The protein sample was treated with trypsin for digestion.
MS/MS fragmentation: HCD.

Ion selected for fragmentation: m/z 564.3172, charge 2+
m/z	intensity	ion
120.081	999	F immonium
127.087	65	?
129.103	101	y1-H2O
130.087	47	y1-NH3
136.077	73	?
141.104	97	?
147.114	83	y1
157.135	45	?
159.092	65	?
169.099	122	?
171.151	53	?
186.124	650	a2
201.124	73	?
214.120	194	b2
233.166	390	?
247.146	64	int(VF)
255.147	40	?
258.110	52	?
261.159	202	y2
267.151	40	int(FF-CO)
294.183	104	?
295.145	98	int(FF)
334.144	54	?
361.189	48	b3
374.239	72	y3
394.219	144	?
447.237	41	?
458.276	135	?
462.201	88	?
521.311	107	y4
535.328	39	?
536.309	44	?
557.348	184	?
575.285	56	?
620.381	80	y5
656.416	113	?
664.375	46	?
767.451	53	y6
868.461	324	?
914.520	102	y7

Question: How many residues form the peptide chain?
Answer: 9 amino acid residues.

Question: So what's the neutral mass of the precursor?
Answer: In daltons, 1126.620, from (m/z − 1.00728) × 2.

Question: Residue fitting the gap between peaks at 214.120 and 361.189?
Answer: The peaks are 147.069 apart, matching phenylalanine (F) with residue mass 147.068.

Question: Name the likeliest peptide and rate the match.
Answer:
- NVFFVFLNK 99%

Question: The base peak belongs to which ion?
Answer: m/z 120.081 is identified as F immonium, representing the immonium ion of phenylalanine.

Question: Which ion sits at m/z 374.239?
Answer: The identity of the m/z 374.239 peak is y3: the last 3 residues (LNK), charge 1+.